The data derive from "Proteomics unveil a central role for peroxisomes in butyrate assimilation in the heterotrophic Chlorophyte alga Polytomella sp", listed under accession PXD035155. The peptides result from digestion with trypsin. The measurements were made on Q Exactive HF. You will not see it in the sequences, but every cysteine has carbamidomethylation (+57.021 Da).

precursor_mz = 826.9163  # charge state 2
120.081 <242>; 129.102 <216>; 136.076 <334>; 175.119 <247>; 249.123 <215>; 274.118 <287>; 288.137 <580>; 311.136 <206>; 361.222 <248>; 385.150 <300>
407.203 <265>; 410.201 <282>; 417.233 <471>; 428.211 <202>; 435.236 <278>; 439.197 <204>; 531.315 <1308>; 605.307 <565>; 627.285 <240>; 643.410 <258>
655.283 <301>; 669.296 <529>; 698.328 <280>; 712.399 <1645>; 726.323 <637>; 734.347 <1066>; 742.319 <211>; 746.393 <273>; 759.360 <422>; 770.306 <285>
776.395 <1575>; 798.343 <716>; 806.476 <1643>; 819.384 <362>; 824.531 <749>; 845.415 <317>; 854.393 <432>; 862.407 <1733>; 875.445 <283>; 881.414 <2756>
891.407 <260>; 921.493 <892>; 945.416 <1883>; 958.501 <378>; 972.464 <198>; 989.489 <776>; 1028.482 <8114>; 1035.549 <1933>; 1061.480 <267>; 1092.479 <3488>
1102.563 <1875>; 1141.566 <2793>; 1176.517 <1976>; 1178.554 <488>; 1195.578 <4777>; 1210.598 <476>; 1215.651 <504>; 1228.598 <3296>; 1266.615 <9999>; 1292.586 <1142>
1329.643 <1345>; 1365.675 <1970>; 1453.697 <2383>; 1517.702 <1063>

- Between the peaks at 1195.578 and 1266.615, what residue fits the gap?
  The interval measures 71.037 and matches alanine (A), residue mass 71.037.

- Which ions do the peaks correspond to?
  175.12 (y1), 643.41 (y5), 806.48 (y6), 921.49 (y7), 1035.55 (y8), 1195.58 (y9), 1266.62 (y10), 1365.68 (y11), 288.14 (b3), 1178.55 (y9-NH3), 129.10 (a2), 136.08 (immonium Y)

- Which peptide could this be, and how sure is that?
    VGMVACNDYLLLER (confidence 90%)

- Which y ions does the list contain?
  y1, y5, y6, y7, y8, y9, y10 and y11.

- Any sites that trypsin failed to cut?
  Zero missed sites.

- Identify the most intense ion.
  m/z 1266.615: y10, the last 10 residues (ACNDYLLLER), charge 1+.

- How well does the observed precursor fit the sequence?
  The mass error is +7.2 ppm, as the calculated m/z is 826.9104.